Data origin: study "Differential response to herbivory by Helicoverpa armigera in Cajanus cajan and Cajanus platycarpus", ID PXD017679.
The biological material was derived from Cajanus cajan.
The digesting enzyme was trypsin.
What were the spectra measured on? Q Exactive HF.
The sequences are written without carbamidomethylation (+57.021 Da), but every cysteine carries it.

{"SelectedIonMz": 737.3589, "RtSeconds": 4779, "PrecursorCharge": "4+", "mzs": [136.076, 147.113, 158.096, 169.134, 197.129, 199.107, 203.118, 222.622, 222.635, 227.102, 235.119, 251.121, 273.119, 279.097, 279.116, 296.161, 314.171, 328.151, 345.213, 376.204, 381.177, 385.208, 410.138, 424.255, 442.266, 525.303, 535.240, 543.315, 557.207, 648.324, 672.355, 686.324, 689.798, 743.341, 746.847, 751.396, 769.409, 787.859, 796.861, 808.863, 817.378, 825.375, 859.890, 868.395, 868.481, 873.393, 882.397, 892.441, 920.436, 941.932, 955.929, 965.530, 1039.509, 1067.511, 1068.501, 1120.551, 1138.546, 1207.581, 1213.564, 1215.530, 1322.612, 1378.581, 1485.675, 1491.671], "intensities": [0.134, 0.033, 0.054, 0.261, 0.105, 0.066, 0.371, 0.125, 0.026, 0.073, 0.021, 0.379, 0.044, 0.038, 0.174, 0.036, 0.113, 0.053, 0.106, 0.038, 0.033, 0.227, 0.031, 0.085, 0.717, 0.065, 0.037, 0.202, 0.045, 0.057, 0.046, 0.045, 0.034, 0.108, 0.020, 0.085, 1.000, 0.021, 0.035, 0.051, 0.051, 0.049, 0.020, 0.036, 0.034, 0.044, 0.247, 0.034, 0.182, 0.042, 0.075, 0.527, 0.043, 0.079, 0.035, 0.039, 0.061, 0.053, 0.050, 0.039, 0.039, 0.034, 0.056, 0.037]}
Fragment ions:
- 136.08: imm. Y
- 147.11: y1
- 169.13: int PV-CO
- 197.13: int PV
- 199.11: int TP
- 227.10: int PE
- 235.12: int PH
- 251.12: a2
- 273.12: int TGN
- 279.10: int YD
- 279.12: b2
- 296.16: int TPP
- 328.15: int PET
- 345.21: y3
- 376.20: y7-H2O++
- 385.21: y7++
- 410.14: int MYD
- 424.26: y4-H2O
- 442.27: y4
- 525.30: y5-H2O
- 535.24: int PHHY
- 543.32: y5
- 557.21: b4
- 648.32: int PHHYL
- 672.36: y6
- 689.80: b11++
- 751.40: y7-H2O
- 769.41: y7
- 787.86: b13-H2O++
- 796.86: b13++
- 825.38: b14++
- 868.48: y8
- 873.39: b15-H2O++
- 882.40: b15++
- 955.93: b16++
- 965.53: y9
- 1215.53: b10
- 1378.58: b11
- 1491.67: b12
Top hit: FMYDSSLPHHYLTGNFAPVPETPPTK
Probability correct: 99%
Calculated mass: 2945.4058 Da | Bonds covered: 17 of 25 | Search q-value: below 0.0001 | Protein: carotenoid 9,10-dioxygenase (KK1_022683, A0A151TPR4) | Protein positions: 40-65 | Observed mass: 2945.406 Da